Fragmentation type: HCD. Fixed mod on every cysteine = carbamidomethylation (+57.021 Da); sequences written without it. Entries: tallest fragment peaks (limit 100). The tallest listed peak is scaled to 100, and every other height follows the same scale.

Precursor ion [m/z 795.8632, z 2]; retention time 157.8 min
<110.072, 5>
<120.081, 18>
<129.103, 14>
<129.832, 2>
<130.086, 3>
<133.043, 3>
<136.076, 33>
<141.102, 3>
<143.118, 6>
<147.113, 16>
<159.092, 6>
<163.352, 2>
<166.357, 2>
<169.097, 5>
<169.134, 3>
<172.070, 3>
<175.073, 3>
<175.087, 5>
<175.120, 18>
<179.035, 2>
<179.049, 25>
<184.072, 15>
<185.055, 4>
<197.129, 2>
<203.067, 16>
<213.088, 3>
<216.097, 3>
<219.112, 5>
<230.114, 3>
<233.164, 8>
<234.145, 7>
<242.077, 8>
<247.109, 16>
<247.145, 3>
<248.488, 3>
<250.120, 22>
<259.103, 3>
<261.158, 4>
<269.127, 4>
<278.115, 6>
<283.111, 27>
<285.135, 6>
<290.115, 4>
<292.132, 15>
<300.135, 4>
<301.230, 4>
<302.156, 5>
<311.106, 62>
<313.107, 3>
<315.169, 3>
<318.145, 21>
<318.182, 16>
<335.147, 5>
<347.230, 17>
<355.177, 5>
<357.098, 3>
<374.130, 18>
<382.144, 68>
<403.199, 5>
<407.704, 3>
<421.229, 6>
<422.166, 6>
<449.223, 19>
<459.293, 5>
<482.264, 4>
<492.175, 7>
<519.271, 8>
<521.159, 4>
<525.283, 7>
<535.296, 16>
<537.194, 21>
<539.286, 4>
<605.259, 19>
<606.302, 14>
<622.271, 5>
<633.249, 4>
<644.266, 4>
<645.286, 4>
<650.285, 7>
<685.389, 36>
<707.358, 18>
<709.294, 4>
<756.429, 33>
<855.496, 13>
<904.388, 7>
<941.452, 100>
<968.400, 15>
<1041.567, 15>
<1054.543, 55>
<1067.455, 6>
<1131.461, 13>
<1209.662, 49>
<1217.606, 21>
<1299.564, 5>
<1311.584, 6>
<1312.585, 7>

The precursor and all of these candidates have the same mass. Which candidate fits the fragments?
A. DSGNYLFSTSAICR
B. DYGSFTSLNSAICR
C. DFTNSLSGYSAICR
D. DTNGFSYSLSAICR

Choice A (DSGNYLFSTSAICR).

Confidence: 99%
Annotation: 120.081 (imm. F) | 133.043 (imm. C(cam)) | 136.076 (imm. Y) | 175.073 (a2) | 175.120 (y1) | 185.055 (b2-H2O) | 203.067 (b2) | 242.077 (b3-H2O) | 259.103 (internal SGN) | 335.147 (y2) | 357.098 (b4-NH3) | 374.130 (b4) | 422.166 (internal SGNY) | 519.271 (y4) | 537.194 (b5) | 606.302 (y5) | 633.249 (b6-NH3) | 650.285 (b6) | 707.358 (y6) | 941.452 (y8) | 968.400 (b9-NH3) | 1054.543 (y9) | 1217.606 (y10)